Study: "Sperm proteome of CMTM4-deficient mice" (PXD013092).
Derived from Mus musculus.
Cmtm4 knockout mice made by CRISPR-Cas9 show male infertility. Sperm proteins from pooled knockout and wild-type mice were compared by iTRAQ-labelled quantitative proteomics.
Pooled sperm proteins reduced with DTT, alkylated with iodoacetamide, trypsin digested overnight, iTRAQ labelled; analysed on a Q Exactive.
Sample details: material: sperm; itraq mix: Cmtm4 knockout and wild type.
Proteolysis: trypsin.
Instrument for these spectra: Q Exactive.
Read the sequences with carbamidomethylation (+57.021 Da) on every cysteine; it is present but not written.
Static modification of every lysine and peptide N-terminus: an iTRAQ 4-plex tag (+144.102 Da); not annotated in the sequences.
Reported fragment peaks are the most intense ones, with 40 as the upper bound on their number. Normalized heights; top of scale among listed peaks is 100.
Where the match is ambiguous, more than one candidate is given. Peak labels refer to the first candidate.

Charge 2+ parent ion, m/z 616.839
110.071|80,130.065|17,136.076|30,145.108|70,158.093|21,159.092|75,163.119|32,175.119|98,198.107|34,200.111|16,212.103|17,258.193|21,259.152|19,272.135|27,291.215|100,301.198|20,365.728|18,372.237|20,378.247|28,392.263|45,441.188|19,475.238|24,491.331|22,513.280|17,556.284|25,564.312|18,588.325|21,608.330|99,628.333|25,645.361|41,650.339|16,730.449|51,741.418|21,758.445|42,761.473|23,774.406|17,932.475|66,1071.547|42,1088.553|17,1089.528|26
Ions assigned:
175.119 y1
475.238 y3
588.325 y4
774.406 y5
932.475 y7
645.361 b4
758.445 b5
158.093 y1-17
272.135 y2-17
628.333 b4-17
741.418 b5-17
730.449 a5
608.330 p-17(2+)
159.092 imm. W
145.108 whole tag
Assignment: RGTWIWNR - firm, 99%
Protein: Flavin-containing monooxygenase (Gm4846, B2RWH8) | Location: 217-224 | Measured neutral mass: 1231.663 Da | Order taken from the database: G2-T3, W6-N7